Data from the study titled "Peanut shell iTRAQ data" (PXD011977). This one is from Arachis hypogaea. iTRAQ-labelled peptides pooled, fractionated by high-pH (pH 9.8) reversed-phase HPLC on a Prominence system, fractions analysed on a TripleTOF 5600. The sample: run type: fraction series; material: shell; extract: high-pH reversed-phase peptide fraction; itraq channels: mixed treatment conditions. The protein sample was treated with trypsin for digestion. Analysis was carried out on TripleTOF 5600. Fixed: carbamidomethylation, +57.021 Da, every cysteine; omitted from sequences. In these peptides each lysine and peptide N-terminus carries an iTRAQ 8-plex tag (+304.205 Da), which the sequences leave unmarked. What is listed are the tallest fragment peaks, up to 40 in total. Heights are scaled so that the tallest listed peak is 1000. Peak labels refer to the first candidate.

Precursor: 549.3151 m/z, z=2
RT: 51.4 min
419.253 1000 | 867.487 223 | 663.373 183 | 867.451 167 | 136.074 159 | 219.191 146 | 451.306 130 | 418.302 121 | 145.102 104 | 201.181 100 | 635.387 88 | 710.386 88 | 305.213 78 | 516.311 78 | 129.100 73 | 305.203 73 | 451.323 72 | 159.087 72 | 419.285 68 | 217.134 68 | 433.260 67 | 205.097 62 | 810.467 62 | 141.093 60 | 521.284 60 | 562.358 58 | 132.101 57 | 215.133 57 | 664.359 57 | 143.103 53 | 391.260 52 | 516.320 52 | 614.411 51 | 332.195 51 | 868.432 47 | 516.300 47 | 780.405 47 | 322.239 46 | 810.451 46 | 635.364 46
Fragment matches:
132.10 → y1 +L
419.25 → b1 +N
516.31 → b2 +P
663.37 → b3 +F
810.45 → b4 +F
867.45 → b5 +G
391.26 → a1
635.39 → a3
205.10 → internal FG
305.21 → intact tag
Peptide: NPFFGVL
Conf.: very strong
Mods: only the fixed ones; Elemental formula: C47[13C]7H80N11[15N]O12; Theoretical neutral mass: 1096.6224 Da; Error: -6.1 ppm; Matched intensity: 43%; Bonds covered: 6 of 6; Residues whose order the peaks leave open: none